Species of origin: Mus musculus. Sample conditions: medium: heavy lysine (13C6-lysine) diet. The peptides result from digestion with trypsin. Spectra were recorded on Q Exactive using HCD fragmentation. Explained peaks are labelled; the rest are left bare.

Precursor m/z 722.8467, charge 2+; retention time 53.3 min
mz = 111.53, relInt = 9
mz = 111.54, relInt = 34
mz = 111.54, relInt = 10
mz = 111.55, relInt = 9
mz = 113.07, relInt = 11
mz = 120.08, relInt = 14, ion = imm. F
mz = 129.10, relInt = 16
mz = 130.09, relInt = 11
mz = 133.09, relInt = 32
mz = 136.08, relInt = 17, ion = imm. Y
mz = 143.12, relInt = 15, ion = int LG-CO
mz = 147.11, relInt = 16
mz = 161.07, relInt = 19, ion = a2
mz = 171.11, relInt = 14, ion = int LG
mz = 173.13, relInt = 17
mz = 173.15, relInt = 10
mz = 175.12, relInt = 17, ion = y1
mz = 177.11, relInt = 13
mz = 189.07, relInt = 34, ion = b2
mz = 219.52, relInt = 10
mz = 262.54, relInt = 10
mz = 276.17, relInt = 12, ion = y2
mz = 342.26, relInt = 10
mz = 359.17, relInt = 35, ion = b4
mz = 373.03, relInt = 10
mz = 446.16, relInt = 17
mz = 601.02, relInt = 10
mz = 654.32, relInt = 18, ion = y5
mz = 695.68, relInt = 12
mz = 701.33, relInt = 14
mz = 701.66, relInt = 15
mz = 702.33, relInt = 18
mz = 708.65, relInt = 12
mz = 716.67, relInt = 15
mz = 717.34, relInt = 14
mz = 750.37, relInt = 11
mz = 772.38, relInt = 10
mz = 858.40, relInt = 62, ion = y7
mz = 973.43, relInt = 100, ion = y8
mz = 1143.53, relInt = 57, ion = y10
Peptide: GMLGIDGFTNYTR [near certain, 99%]
Modified residues: none | Elemental formula: C63H97N17O20S | Bonds covered: 8 of 12 | Order not fixed by the main ion series: G1-M2, G7-F8, T9-Y11